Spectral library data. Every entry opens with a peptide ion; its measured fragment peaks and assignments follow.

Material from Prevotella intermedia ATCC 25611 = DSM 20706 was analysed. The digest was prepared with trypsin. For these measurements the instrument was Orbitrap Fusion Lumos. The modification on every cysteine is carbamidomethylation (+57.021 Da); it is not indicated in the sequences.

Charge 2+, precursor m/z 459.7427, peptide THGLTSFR
```text
84.080 60
86.096 43 <imm(L/I)>
101.071 5
101.107 8
110.071 21 <imm(H)>
112.086 4 <imm(R-NH3)>
120.080 20 <imm(F)>
122.071 5
129.102 100
130.086 26
136.075 9
141.653 4
145.097 15
147.113 41
158.092 6 <y1-NH3>
166.060 5
167.092 14
173.092 5
175.119 15 <y1>
186.124 5
195.087 15
197.166 6
204.134 10
211.119 5 <a2>
212.102 6
219.149 6
222.087 8
239.114 33 <b2>
242.186 8
275.081 4
275.172 12
275.208 7
278.720 5
304.162 5
310.177 5
316.679 10
339.199 5
339.669 6
357.555 4
374.703 10
382.214 4
388.683 4
401.112 5
409.220 14 <b4>
409.720 16
433.719 8
451.724 7
452.225 7
504.733 4
510.267 5 <b5>
511.461 4
537.305 5
580.275 6
660.346 14
674.867 5
677.326 30
678.282 8
680.373 52 <y6>
745.435 13
748.399 7
773.429 6
791.374 14
806.452 7
822.335 17
```
Reliability: 0.95

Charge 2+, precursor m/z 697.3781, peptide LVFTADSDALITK
```text
110.071 3
120.076 2
120.080 43 <imm(F)>
129.102 10 <y1-H2O>
130.086 3 <y1-NH3>
136.075 4
145.097 3 <internal-TA-CO>
147.113 7 <y1>
173.092 3 <internal-TA>
175.118 2
176.107 12
185.165 100 <a2>
187.071 2 <internal-AD>
213.160 52 <b2>
215.139 2 <internal-IT>
219.149 3
221.128 22 <internal-FT-CO>
230.150 3 <y2-H2O>
231.113 10 <internal-FT-H2O>
248.160 15 <y2>
249.098 3
249.123 15 <internal-FT>
261.159 2
274.104 3 <internal-ADS>
300.155 3 <internal-DAL>
302.150 6
330.181 3
360.228 4 <b3>
361.245 12 <y3>
387.187 7 <internal-SDAL>
389.131 9 <internal-ADSD>
435.187 3 <internal-FTAD>
460.168 5
472.167 2
474.220 3
474.328 9 <y4>
500.272 3
502.215 9
504.213 2
543.205 4
545.366 11 <y5>
561.216 4
573.252 12
582.302 5 <y11-H2O^2>
615.299 3
619.238 2
656.289 5
660.391 5 <y6>
674.300 7
686.335 2
708.288 3
747.424 13 <y7>
776.346 2
787.384 3
803.356 6
821.369 5
862.452 24 <y8>
933.489 34 <y9>
1016.520 3 <y10-H2O>
1034.536 28 <y10>
1044.517 3
1163.591 3 <y11-H2O>
1164.595 5 <y11-H2O 13C>
1181.604 28 <y11>
```
Reliability: 0.90

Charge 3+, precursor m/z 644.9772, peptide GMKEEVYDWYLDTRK
```text
110.071 19
113.071 15
120.080 31
129.102 83 <y1-H2O>
130.065 16
136.075 100 <imm(Y)>
143.118 16
147.113 19 <y1>
159.092 89 <imm(W)>
171.149 11
175.119 23
183.113 12
202.082 14
235.119 11
250.119 30
263.069 13
276.167 18
278.113 18
279.098 10 <internal-YD>
297.155 21
359.135 13
404.261 80 <y3>
408.188 12
417.177 15
428.196 11 <b4-H2O>
444.223 11
446.206 13 <b4>
474.198 64
491.262 12 <y7^2>
504.278 15
519.288 54 <y4>
531.220 12
571.320 31
575.248 14 <b5>
586.823 14
598.300 11
616.312 16
626.294 20
627.295 24
628.340 11
632.372 89 <y5>
636.356 28
674.317 25 <b6>
692.898 64
742.431 23
744.357 19 <y11^2>
764.346 14
789.463 14
795.434 67 <y6>
799.945 35
818.475 14
837.380 10 <b7>
881.413 22
910.475 14
911.480 41
915.486 12
916.490 13
952.406 40 <b8>
976.452 11
981.513 23 <y7>
1010.547 30
1096.540 18 <y8>
1108.537 11
1138.482 15 <b9>
```
Reliability: 0.99

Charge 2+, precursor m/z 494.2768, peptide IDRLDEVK
```text
84.080 19 <imm(K-NH3)>
86.096 32 <imm(L/I)>
101.107 3 <imm(K)>
102.055 3 <imm(E)>
110.071 5
120.080 6
129.102 50 <y1-H2O>
130.086 34 <y1-NH3>
136.075 12
141.102 4
147.113 58 <y1>
159.076 2
169.097 5
175.119 6
177.102 3
183.113 3
183.149 2
187.071 2
201.123 3 <a2>
207.113 3
215.139 2
226.119 2
228.135 2
228.170 3 <y2-H2O>
229.119 2 <b2>
235.107 2
244.129 2
246.181 34 <y2>
261.156 4
275.208 2
357.213 6 <y3-H2O>
357.693 6
371.690 2 <b6^2>
375.224 4 <y3>
380.222 9 <y6^2>
385.220 5 <b3>
407.227 3
427.722 3
436.728 10
442.717 3
483.257 3
484.287 3
484.784 7
485.770 2
490.225 2
513.352 5
514.262 5 <internal-RLDE>
515.328 2
541.344 2
590.350 2
596.303 2 <b5-NH3>
613.330 37 <b5>
629.287 2
676.347 2
704.357 6
714.378 14 <a6>
742.373 100 <b6>
760.393 4
775.394 7
813.445 12 <a7>
841.440 26 <b7>
858.459 4
872.444 4
874.456 4 <y7>
```
Reliability: 0.99

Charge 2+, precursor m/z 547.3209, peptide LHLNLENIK
```text
84.081 11 <imm(K-NH3)>
86.097 40 <imm(L/I)>
87.055 4 <imm(N)>
110.072 33 <imm(H)>
120.081 8
129.103 29 <y1-H2O>
130.087 15 <y1-NH3>
136.076 18
138.067 4
147.114 30 <y1>
159.093 10
166.062 34
169.062 5
170.061 5
175.120 9
178.135 9
186.089 10
195.089 4
200.142 5 <internal-LN-CO>
215.141 4
223.157 36 <a2>
228.136 10 <internal-LN>
234.125 30
251.136 4
251.152 100 <b2>
255.151 5
260.199 6 <y2>
272.178 12
315.205 5
357.179 6 <internal-NLE>
357.216 4 <y3-NH3>
364.237 16 <b3>
374.243 15 <y3>
471.223 5 <internal-NLEN>
478.281 7 <b4>
485.276 4 <y4-H2O>
490.784 68 <y8^2>
503.288 7 <y4>
516.767 5
517.273 6
529.809 4
530.308 4
538.817 5 <parent-NH3^2>
551.264 4
567.282 4
584.308 9
591.365 5 <b5>
607.326 5
616.371 7 <y5>
631.366 5
680.307 7
680.369 6
697.393 5
720.409 7 <b6>
721.370 7
730.416 33 <y6>
765.365 4
795.336 22
808.428 4
817.429 4 <b7-NH3>
834.455 15 <b7>
843.500 83 <y7>
907.496 5
908.421 8
```
Reliability: 0.99